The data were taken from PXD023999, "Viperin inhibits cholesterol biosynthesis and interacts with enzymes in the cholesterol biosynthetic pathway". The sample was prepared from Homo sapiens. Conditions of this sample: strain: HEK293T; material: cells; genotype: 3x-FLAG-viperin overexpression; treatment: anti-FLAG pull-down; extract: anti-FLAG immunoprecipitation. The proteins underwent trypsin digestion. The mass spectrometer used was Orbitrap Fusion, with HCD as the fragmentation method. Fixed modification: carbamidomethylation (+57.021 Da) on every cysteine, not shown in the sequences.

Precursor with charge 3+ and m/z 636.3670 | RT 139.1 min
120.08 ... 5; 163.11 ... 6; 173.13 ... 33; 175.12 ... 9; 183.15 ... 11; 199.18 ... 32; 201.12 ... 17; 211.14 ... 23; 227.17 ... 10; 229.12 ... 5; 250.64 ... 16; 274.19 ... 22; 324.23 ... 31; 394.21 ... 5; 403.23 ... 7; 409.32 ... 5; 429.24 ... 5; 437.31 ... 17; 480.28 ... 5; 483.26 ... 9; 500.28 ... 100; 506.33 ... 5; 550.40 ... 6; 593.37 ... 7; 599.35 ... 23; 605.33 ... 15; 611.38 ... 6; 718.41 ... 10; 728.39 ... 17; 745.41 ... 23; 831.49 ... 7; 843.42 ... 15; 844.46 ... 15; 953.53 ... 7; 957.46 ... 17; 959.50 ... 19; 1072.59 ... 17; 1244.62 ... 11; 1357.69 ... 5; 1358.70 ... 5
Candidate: LIPLLLSSLNDEVPEVR (high, 99%)
Modified residues: none
Formula: C86H147N21O27
Calculated mass: 1906.0775 Da
Mass error: +0.9 ppm
Order not fixed by the main ion series: S7-L9
Fragment ions:
175.12 → y1
183.15 → int IP-CO
199.18 → a2
211.14 → int IP
227.17 → b2
229.12 → int EV
250.64 → y4++
274.19 → y2
324.23 → b3
403.23 → y3
437.31 → b4
483.26 → y4-NH3
500.28 → y4
550.40 → b5
599.35 → y5
611.38 → int PLLLSS
728.39 → y6
843.42 → y7
957.46 → y8
1244.62 → y11
1357.69 → y12
1358.70 → y12 13C
Probably mixed in: SILDVGVEEAIK [z=2] - b2 201.12, b4 429.24, y7 745.41, y9 959.50, y10 1072.59